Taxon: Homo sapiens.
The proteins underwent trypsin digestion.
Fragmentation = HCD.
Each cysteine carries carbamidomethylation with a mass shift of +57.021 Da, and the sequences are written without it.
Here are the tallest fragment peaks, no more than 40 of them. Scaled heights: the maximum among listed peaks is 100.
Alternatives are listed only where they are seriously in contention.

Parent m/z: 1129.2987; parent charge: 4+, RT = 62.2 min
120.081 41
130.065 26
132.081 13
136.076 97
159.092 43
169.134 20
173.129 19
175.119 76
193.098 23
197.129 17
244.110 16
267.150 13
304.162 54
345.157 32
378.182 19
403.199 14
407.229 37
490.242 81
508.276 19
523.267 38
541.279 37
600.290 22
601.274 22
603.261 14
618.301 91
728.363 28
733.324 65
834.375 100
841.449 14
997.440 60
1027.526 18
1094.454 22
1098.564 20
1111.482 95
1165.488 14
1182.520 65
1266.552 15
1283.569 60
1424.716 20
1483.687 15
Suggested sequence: WGTPVPLEGFEDKVFYVWFDATIGYLSITANYTDQWER
Certainty: 0.90
Molecular formula: C215H297N47O61
Mass error: +1.6 ppm
Bond coverage: 14 of 37
Precursor neutral mass: 4513.166 Da
Order not fixed by the main ion series: W1-G2, P4-V5, P6-L26, S27-I28
Interpreted peaks: 120.081: imm F | 136.076: imm Y | 159.092: imm W | 169.134: internal-PV-CO | 175.119: y1 | 197.129: internal-PV | 244.110: b2 | 304.162: y2 | 345.157: b3 | 490.242: y3 | 523.267: b5-H2O | 541.279: b5 | 600.290: y4-H2O | 601.274: y4-NH3 | 618.301: y4 | 733.324: y5 | 834.375: y6 | 997.440: y7 | 1094.454: y8-NH3 | 1111.482: y8 | 1165.488: y9-NH3 | 1182.520: y9 | 1266.552: y10-NH3 | 1283.569: y10 | 1483.687: y12